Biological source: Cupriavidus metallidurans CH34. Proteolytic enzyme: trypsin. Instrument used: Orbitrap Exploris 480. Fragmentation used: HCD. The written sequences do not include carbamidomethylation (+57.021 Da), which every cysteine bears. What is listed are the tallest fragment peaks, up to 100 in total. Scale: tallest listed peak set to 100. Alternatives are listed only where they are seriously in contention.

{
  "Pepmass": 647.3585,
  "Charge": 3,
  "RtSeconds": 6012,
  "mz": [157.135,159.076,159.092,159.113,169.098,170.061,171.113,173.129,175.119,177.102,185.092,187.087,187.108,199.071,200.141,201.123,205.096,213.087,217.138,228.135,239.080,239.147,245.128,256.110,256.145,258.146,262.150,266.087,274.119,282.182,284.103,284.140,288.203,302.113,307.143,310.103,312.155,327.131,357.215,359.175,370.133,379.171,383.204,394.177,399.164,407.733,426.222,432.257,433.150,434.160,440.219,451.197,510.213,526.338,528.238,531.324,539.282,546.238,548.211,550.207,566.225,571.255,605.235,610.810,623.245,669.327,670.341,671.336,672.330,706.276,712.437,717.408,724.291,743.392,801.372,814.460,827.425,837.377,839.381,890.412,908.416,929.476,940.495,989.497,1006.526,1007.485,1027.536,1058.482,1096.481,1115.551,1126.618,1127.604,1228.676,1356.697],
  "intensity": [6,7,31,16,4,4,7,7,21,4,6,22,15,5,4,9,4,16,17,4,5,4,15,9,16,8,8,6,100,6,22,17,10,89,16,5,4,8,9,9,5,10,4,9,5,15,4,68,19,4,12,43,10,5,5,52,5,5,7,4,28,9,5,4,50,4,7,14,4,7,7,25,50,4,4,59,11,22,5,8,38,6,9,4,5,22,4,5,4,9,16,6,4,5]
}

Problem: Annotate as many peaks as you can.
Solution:
* 175.119 = y1+
* 262.150 = y2+
* 432.257 = y4+
* 531.324 = y5+
* 717.408 = y6+
* 814.460 = y7+
* 407.733 = y7++
* 929.476 = y8+
* 1115.551 = y10+
* 1356.697 = y12+
* 187.108 = b2+
* 357.215 = b4+
* 712.437 = b7+
* 1126.618 = b11+
* 245.128 = y2-NH3+
* 670.341 = y12-NH3++
* 169.098 = b2-H2O+
* 282.182 = b3-H2O+
* 159.113 = a2+
* 258.146 = SLG internal
* 159.092 = imm(W)

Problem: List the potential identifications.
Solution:
  VSLGVKQLGEDPWVGISR: very high, 99%

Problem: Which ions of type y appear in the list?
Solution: y1, y2, y4, y5, y6, y7, y8, y10 and y12.

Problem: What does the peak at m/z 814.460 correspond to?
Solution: m/z 814.460 represents y7+, namely the last 7 residues (PWVGISR), charge 1+.

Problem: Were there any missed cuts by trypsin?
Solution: It contains 1, located after K6.

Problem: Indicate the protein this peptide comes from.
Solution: 30S ribosomal protein S1 (rpsA, Q1LQG8), residues 260 to 277.